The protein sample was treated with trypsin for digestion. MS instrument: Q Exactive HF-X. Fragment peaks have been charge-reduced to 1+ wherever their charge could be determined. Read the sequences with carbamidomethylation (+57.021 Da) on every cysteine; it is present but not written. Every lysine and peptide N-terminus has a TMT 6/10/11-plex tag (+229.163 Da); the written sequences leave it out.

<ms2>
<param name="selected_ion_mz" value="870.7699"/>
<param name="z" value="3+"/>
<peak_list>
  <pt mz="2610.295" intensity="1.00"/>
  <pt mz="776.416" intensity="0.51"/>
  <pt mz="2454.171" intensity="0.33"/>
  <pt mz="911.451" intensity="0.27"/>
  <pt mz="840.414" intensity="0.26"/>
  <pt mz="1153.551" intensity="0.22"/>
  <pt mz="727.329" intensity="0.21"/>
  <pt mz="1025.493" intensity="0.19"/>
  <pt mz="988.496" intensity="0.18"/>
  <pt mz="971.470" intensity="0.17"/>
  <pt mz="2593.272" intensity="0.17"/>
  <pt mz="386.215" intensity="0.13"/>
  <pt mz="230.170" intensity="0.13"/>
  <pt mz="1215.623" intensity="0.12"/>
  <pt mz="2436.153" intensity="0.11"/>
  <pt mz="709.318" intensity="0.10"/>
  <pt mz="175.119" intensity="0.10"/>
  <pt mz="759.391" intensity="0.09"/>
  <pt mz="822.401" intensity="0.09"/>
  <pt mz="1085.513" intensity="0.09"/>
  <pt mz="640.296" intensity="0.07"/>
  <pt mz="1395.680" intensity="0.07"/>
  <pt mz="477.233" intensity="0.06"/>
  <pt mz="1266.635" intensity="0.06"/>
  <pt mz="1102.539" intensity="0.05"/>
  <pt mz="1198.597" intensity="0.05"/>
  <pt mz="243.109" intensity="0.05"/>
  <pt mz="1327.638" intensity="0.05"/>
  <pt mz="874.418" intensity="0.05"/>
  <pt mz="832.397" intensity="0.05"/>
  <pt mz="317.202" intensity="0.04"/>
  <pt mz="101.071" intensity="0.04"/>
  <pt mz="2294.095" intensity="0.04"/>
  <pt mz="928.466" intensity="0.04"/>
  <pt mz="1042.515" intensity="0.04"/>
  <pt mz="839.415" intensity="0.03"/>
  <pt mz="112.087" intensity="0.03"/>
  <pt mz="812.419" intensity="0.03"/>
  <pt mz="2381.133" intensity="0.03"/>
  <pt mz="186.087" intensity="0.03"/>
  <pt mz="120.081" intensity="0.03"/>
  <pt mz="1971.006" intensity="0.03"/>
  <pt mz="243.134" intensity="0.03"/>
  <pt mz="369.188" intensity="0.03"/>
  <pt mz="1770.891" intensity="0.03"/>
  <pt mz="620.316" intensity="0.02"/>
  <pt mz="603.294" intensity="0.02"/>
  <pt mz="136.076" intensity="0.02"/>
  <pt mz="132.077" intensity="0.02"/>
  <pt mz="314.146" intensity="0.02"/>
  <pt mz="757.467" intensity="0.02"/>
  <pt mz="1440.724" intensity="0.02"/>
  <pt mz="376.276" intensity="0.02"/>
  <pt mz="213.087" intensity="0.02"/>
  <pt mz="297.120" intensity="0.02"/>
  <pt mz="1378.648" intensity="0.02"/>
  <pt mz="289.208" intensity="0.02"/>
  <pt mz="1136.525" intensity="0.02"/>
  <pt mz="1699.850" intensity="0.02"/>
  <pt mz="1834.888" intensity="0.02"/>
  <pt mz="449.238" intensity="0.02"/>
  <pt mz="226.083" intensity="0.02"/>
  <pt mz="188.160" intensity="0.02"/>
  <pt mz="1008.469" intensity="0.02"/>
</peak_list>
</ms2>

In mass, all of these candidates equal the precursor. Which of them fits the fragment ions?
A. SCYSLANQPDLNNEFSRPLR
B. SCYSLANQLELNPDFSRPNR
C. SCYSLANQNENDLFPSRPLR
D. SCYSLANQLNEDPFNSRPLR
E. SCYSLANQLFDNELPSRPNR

Candidate B, SCYSLANQLELNPDFSRPNR. Ion matches (b and y): 14 for A, 21 for B, 14 for C, 15 for D and 16 for E.

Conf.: 99%
Fragment assignments: parent = 2610.295 | y6 = 776.416 | b6 = 911.451 | b5 = 840.414 | b8 = 1153.551 | b4 = 727.329 | b7 = 1025.493 | y8 = 988.496 | y8-17 = 971.470 | y3 = 386.215 | tag ion = 230.170 | y10 = 1215.623 | b4-18 = 709.318 | y1 = 175.119 | y6-17 = 759.391 | b5-18 = 822.401 | y9-17 = 1085.513 | b3 = 640.296 | b10 = 1395.680 | b2 = 477.233 | b9 = 1266.635 | y9 = 1102.539 | y10-17 = 1198.597 | internal NQ = 243.109 | y11-17 = 1327.638 | y7-17 = 874.418 | b1 = 317.202 | immonium Q = 101.071 | y19 = 2294.095 | immonium R-17 = 112.087 | a5 = 812.419 | internal AN = 186.087 | immonium F = 120.081 | y17 = 1971.006 | internal LE = 243.134 | y3-17 = 369.188 | y15 = 1770.891 | immonium Y = 136.076 | internal ANQ = 314.146 | y12-17 = 1440.724 | internal PD = 213.087 | b10-17 = 1378.648 | a1 = 289.208 | b8-17 = 1136.525 | y14 = 1699.850 | b14 = 1834.888 | a2 = 449.238 | b7-17 = 1008.469